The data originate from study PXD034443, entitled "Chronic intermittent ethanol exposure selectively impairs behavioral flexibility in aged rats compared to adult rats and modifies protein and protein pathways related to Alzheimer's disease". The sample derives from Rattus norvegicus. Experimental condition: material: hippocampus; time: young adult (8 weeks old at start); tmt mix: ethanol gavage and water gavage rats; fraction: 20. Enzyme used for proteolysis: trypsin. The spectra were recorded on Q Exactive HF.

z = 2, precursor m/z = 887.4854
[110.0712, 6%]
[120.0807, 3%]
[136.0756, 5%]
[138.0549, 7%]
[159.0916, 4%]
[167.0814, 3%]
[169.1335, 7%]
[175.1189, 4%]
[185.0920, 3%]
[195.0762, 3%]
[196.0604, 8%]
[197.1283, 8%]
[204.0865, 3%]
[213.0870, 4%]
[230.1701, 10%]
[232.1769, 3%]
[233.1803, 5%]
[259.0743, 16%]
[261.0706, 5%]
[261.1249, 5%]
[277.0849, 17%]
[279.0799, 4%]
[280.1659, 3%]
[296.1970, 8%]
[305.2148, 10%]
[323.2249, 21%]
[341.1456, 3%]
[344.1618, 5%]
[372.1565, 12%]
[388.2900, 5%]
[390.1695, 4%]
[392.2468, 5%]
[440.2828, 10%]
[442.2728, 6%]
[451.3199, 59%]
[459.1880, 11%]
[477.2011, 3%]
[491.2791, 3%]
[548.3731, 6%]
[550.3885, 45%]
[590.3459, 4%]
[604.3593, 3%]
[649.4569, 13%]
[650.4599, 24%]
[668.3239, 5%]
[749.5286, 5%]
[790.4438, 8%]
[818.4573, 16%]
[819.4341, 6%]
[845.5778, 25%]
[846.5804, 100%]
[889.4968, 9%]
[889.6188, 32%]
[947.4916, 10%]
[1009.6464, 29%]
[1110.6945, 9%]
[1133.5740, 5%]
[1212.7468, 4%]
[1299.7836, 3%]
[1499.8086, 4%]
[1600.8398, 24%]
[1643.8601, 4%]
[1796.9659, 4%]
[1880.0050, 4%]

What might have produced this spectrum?
EM(ox)LSSTTYPVVVK(tmtpro)
Assignment confidence: 99%

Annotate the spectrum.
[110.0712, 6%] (?)
[120.0807, 3%] (?)
[136.0756, 5%] (Imm-Y)
[138.0549, 7%] (?)
[159.0916, 4%] (?)
[167.0814, 3%] (?)
[169.1335, 7%] (?)
[175.1189, 4%] (?)
[185.0920, 3%] (?)
[195.0762, 3%] (?)
[196.0604, 8%] (?)
[197.1283, 8%] (?)
[204.0865, 3%] (?)
[213.0870, 4%] (b2-64)
[230.1701, 10%] (?)
[232.1769, 3%] (?)
[233.1803, 5%] (?)
[259.0743, 16%] (b2-18)
[261.0706, 5%] (?)
[261.1249, 5%] (?)
[277.0849, 17%] (b2)
[279.0799, 4%] (?)
[280.1659, 3%] (?)
[296.1970, 8%] (int(PVV))
[305.2148, 10%] (cleaved tag)
[323.2249, 21%] (?)
[341.1456, 3%] (?)
[344.1618, 5%] (?)
[372.1565, 12%] (b3-18)
[388.2900, 5%] (?)
[390.1695, 4%] (b3)
[392.2468, 5%] (?)
[440.2828, 10%] (?)
[442.2728, 6%] (?)
[451.3199, 59%] (y1)
[459.1880, 11%] (b4-18)
[477.2011, 3%] (b4)
[491.2791, 3%] (?)
[548.3731, 6%] (?)
[550.3885, 45%] (y2)
[590.3459, 4%] (?)
[604.3593, 3%] (?)
[649.4569, 13%] (y3)
[650.4599, 24%] (?)
[668.3239, 5%] (?)
[749.5286, 5%] (?)
[790.4438, 8%] (?)
[818.4573, 16%] (?)
[819.4341, 6%] (?)
[845.5778, 25%] (y5)
[846.5804, 100%] (?)
[889.4968, 9%] (?)
[889.6188, 32%] (?)
[947.4916, 10%] (?)
[1009.6464, 29%] (?)
[1110.6945, 9%] (?)
[1133.5740, 5%] (?)
[1212.7468, 4%] (?)
[1299.7836, 3%] (?)
[1499.8086, 4%] (?)
[1600.8398, 24%] (?)
[1643.8601, 4%] (?)
[1796.9659, 4%] (?)
[1880.0050, 4%] (?)

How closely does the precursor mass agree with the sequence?
The m/z calculates to 887.4850, so the error is +0.4 ppm.

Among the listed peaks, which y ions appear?
y1, y2, y3 and y5.

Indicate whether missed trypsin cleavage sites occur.
Count: 0.

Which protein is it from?
Synapsin-1 (Syn1, P09951), residues 257 to 269.